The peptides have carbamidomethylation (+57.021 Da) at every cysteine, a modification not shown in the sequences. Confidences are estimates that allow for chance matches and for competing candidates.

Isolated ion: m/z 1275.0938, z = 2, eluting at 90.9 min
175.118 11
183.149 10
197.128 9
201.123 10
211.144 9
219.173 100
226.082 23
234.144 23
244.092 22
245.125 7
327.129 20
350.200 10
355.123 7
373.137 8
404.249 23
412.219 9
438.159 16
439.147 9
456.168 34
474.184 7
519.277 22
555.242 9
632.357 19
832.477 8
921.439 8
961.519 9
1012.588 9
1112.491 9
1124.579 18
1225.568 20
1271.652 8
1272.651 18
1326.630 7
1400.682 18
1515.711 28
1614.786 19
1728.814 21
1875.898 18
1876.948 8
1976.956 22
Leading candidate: ENETVTFNVDEFYESLLDAVSK
Chance of being right: 90%
Molecular formula: C113H169N25O42 | Error: -5.0 ppm | Backbone bonds with an ion: 17 of 21 | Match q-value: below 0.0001 | From protein: HSac2 domain-containing protein (DPMN_128953, A0A9D4H3U8) | Species: Dreissena polymorpha
Labelled peaks: 201.123 int(TV); 226.082 b2-H2O; 234.144 y2; 244.092 b2; 355.123 b3-H2O; 373.137 b3; 404.249 y4; 456.168 b4-H2O; 474.184 b4; 519.277 y5; 555.242 b5-H2O; 632.357 y6; 832.477 y8; 961.519 y9; 1124.579 y10; 1271.652 y11; 1400.682 y12; 1515.711 y13; 1614.786 y14; 1728.814 y15; 1875.898 y16; 1976.956 y17

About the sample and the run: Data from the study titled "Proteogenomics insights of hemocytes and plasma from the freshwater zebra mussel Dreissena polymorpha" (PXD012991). Biological source: Dreissena polymorpha. The peptides result from digestion with trypsin. For these measurements the instrument was Q Exactive.